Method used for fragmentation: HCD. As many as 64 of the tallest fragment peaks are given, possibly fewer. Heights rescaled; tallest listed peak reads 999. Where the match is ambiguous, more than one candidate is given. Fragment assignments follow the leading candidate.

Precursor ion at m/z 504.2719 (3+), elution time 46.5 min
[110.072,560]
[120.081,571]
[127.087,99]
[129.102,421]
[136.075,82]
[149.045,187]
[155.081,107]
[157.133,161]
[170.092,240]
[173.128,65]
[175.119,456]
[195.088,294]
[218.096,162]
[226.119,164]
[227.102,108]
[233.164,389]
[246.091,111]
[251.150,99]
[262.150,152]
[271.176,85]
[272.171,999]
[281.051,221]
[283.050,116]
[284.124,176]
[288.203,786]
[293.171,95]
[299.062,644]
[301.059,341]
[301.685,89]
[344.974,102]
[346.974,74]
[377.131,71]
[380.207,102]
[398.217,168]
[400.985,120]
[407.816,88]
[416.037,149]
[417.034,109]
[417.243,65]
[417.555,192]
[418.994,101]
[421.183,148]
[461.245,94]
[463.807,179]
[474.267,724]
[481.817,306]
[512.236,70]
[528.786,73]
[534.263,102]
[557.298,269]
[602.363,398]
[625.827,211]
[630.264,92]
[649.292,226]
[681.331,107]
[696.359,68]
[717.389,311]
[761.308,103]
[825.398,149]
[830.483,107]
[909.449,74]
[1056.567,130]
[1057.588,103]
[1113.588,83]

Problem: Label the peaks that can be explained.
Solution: 110.072 [imm(H)] | 120.081 [imm(F)] | 127.087 [internal-GP-CO] | 155.081 [internal-GP] | 175.119 [y1] | 195.088 [internal-HG] | 227.102 [internal-PE] | 233.164 [a2] | 251.150 [internal-LH] | 271.176 [y2-NH3] | 284.124 [internal-GPE] | 288.203 [y2] | 293.171 [y5-NH3++] | 301.685 [y5++] | 380.207 [b3-H2O] | 398.217 [b3] | 417.243 [y3] | 417.555 [y11+++] | 421.183 [internal-HGPE] | 474.267 [y4] | 528.786 [y9++] | 557.298 [y10++] | 602.363 [y5] | 625.827 [y11++] | 681.331 [b6] | 717.389 [y6] | 909.449 [b8] | 1056.567 [y9] | 1113.588 [y10]

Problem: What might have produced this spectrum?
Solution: FLHGPELDKGQ[Deamidated]LR
Match confidence: almost certain